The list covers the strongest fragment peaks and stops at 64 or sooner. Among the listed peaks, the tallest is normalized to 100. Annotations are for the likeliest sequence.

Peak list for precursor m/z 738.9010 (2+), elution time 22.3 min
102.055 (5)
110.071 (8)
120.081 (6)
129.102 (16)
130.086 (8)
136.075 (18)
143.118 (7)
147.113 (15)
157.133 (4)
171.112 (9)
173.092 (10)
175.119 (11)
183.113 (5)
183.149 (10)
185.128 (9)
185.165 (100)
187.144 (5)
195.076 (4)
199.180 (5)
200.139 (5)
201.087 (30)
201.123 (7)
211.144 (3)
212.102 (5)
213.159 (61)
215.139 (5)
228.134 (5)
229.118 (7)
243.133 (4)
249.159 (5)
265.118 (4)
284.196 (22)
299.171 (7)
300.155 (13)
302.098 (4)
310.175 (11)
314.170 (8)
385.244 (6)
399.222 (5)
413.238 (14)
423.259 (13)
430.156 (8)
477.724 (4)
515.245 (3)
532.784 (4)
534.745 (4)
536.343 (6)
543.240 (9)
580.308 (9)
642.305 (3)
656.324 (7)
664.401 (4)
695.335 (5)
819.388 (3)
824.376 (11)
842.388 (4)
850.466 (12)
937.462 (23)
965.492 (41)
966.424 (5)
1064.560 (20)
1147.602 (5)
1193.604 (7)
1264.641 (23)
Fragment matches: 147.113 [y1], 310.175 [y2], 423.259 [y3], 536.343 [y4], 664.401 [y5], 850.466 [y7], 965.492 [y8], 1064.560 [y9], 532.784 [y9 2+], 1193.604 [y10], 1264.641 [y11], 213.159 [b2], 284.196 [b3], 413.238 [b4], 129.102 [y1-H2O], 130.086 [y1-NH3], 185.165 [a2], 385.244 [a4], 157.133 [int. IA-CO], 173.092 [int. AE-CO], 185.128 [int. IA], 201.087 [int. AE], 201.123 [int. EV-CO], 229.118 [int. EV], 300.155 [int. AEV], 302.098 [int. N[Deamidated]GE], 314.170 [int. IAE], 430.156 [int. N[Deamidated]GEQ], 102.055 [immonium E], 136.075 [immonium Y]
Top hit: VIAEVN[Deamidated]GEQILYK
Chance of being right: 99%
Molecular formula: C67H109N15O22
Calculated monoisotopic mass: 1475.7872 Da
Precursor mass error: +0.2 ppm
Backbone bonds with an ion: 10 of 12
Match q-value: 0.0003
Protein: PpiC-type peptidyl-prolyl cis-trans isomerase (Cthe_0555, A3DCW2)
Position in protein: 56-68
Species: Acetivibrio thermocellus
Precursor neutral mass: 1475.787 Da

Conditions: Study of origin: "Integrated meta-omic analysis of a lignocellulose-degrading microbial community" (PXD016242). Recorded for this sample: organism: SEM1b microbial consortium (Ruminiclostridium thermocellum, Coprothermobacter proteolyticus, Methanothermobacter thermautotrophicus and others); material: cells from culture; medium: spruce cellulose medium; time: 18 h. The peptides come from proteins digested with trypsin. The instrument in this experiment was Q Exactive; ions were fragmented by HCD.